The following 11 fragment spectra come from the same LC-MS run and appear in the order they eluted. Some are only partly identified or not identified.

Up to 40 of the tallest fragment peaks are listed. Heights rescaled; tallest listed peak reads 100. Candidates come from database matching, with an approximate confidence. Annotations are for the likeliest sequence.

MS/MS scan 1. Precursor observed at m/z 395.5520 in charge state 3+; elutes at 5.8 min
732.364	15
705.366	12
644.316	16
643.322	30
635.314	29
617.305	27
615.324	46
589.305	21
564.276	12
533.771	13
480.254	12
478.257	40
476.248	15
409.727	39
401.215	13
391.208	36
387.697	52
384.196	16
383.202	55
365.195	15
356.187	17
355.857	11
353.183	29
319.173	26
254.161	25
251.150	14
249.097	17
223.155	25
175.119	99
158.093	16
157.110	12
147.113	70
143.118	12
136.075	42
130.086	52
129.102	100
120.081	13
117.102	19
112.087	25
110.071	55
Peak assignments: y1 = 175.119; y6 = 705.366; y6^2 = 353.183; y7^2 = 409.727; y8^2 = 478.257; y8^3 = 319.173; b3 = 365.195; b7^2 = 383.202; y1-18 = 157.110; y1-17 = 158.093; y4-18^2 = 251.150; y7-17^2 = 401.215; y9-17^2 = 533.771; imm(H) = 110.071; imm(R-17) = 112.087
Match: VQHIGETSRR isolated at M+2 99%

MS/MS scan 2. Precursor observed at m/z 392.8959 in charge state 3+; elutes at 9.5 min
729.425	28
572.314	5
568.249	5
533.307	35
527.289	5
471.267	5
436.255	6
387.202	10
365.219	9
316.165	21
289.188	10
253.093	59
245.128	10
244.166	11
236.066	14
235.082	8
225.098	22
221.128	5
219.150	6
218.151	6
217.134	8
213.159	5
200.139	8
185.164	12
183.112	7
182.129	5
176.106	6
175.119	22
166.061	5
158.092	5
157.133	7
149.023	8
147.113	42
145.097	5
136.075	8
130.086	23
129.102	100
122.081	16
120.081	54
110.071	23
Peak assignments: y1 = 175.119; y6 = 729.425; y6^2 = 365.219; y1-17 = 158.092; b5-18 = 527.289; a2 = 221.128; imm(F) = 120.081
Match: FTAKPETVKR 30% / VTGEVKVSASAK isolated at M+1 5%
The evidence is split between these peptides.

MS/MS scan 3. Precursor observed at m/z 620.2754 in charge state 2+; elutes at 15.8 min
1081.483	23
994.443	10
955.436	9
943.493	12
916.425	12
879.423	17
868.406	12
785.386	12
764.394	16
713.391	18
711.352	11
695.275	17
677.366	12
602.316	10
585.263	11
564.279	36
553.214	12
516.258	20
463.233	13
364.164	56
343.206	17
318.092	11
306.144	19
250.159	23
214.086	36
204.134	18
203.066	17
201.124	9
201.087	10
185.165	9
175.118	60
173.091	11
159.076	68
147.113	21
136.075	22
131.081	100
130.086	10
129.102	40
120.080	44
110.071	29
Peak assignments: y1 = 147.113; y2 = 204.134; y3 = 364.164; y4 = 463.233; y5 = 564.279; y6 = 677.366; y7 = 764.394; y8 = 879.423; y9 = 994.443; y10 = 1081.483; b2 = 159.076; y1-18 = 129.102; y1-17 = 130.086; a2 = 131.081; internal SI = 201.124; internal SD = 203.066; internal SDD = 318.092
Match: SASDDSITVC(+57.02)GK 99%
Error: -7.0 ppm

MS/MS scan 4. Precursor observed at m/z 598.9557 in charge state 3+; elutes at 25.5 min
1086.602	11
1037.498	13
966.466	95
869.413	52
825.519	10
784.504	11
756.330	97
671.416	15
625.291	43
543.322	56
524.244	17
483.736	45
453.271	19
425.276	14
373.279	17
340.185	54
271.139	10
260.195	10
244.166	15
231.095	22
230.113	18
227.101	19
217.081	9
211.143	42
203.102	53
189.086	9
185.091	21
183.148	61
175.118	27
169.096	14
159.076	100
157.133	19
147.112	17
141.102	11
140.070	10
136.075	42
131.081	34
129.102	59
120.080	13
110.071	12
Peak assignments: y1 = 175.118; y5 = 543.322; y6 = 671.416; y7 = 784.504; y10 = 1086.602; b2 = 231.095; a2 = 203.102
Match: TEGSM(+15.99)DAGNMLKPALSR isolated at M+1 80% / TEGSMDAGNM(+15.99)LKPALSR isolated at M+1 10%
Too few site-determining ions to place the modification firmly.

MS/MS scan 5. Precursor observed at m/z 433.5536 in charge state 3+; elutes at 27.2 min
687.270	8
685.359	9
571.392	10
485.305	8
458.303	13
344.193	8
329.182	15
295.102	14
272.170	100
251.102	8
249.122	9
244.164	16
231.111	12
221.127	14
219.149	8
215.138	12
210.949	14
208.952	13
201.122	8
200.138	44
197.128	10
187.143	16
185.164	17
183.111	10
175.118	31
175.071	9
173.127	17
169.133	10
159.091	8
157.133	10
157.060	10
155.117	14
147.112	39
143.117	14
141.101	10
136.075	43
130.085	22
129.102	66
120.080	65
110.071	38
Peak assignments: -
Match: no confident match

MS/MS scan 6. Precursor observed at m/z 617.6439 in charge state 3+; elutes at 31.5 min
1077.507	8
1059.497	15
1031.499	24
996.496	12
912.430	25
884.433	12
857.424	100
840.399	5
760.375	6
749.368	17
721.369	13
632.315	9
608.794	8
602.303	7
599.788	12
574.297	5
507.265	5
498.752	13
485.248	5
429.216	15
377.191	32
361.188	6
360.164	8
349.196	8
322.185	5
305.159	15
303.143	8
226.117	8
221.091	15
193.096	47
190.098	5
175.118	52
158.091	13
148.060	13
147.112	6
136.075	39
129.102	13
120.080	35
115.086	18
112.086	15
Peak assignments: y1 = 147.112; y9 = 1031.499; b5 = 574.297; b6 = 721.369; b6^2 = 361.188; y1-18 = 129.102; imm(F) = 120.080
Match: PPLHEFVPTEEADIEK 65%

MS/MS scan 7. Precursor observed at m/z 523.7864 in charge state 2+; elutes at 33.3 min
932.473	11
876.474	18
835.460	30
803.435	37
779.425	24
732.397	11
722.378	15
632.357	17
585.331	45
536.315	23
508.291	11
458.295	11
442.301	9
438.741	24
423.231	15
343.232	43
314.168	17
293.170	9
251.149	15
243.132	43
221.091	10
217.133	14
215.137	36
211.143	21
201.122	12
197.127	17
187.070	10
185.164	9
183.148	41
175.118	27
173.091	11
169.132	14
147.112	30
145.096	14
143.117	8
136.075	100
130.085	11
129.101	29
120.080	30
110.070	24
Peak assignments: y1 = 175.118; y5 = 585.331; y5^2 = 293.170; y6 = 732.397; y7 = 803.435; y8 = 932.473; b2 = 243.132; b3 = 314.168; a2 = 215.137; imm(F) = 120.080
Match: LEAFPEIAR isolated at M+1 99%

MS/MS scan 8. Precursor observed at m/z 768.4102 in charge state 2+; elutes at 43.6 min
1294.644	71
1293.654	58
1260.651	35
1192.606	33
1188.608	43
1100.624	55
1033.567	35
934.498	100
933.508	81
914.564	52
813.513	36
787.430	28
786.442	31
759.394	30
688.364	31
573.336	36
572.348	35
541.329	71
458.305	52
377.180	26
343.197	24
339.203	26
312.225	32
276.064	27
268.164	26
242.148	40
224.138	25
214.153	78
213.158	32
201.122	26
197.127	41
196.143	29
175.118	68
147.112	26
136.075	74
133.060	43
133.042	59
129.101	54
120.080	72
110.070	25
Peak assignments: y1 = 175.118; y4 = 458.305; y5 = 572.348; y7 = 786.442; y8 = 933.508; y10 = 1192.606; y11 = 1293.654; b2 = 242.148; b3 = 343.197; b2-18 = 224.138; a2 = 214.153; parent-17^2 = 759.394; imm(F) = 120.080; imm(C(cam)) = 133.042
Match: QLTC(+57.02)VFVDNGLLR isolated at M+1 85% / QLTC(+57.02)VFVDN(+0.98)GLLR 10%
The 1 Da shift has two readings: isotope or deamidation.

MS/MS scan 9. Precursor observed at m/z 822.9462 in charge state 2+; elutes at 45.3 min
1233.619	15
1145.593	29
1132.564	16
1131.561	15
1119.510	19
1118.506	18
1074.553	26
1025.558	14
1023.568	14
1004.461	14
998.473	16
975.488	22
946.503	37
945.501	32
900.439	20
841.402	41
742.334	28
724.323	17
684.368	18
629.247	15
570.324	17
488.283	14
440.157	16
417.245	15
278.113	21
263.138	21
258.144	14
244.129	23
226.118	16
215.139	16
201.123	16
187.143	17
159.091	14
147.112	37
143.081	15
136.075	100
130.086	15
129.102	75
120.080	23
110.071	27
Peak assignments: y1 = 147.112; y4 = 417.245; y5 = 488.283; y9 = 975.488; y10 = 1074.553; y11 = 1145.593; b2 = 143.081; b6 = 570.324; b10 = 1025.558; y1-18 = 129.102; y1-17 = 130.086; y2-17 = 258.144
Match: AAIDKAVENLMAAAQK isolated at M+1 99%

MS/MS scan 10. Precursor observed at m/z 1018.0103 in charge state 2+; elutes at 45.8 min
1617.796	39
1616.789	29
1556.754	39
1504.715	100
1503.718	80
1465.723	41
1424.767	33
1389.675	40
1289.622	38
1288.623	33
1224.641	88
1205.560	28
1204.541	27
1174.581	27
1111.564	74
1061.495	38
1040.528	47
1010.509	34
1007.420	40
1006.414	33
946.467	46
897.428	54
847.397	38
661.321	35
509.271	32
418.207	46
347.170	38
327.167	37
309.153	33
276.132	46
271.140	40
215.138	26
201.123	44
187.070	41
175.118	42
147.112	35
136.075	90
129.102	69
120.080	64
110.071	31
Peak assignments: y1 = 175.118; y6 = 661.321; y7 = 847.397; y8 = 946.467; y9 = 1061.495; y10 = 1174.581; y11 = 1288.623; y12 = 1389.675; y13 = 1503.718; y14 = 1616.789; b3 = 276.132; b4 = 347.170; b5 = 418.207; internal NVG = 271.140; imm(F) = 120.080; y11+i = 1289.622; y13+i = 1504.715; y14+i = 1617.796
Match: FGAAAINTNLDVWSENVGR isolated at M+1 99%

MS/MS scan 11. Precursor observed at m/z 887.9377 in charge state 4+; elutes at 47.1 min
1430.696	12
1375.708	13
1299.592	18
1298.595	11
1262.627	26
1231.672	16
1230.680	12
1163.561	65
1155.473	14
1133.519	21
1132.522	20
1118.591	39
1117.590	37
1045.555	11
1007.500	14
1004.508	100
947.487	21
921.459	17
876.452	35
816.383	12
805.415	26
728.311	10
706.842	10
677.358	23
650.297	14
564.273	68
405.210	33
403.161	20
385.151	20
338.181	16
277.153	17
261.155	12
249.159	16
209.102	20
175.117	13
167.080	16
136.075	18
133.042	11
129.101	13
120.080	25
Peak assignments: y3 = 261.155; y11 = 1045.555; y17^2 = 876.452; b2 = 209.102; y1-18 = 129.101; y20-17^2 = 1004.508; b7-18^2 = 338.181; b10-17 = 947.487; b12-17 = 1163.561; imm(F) = 120.080
Match: AHDAGLKGTLTDN(+0.98)GDGTATFVMDTLNAGDKVSIGGK 25% / AHDAGLKGTLTDNGDGTATFVMDTLNAGDKVSIGGK isolated at M+1 20% / AHDAGLNGTLTDNGDGTATFKMATLNTGDKVSIGGK 15%

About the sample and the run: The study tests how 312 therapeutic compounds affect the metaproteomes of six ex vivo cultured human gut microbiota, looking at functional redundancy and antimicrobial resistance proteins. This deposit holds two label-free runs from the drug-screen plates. Sample conditions: organism: human gut metagenome; material: feces (ex vivo cultured gut microbiota). Digestion of the proteins employed trypsin. Data were collected with HCD fragmentation on Orbitrap Exploris 480.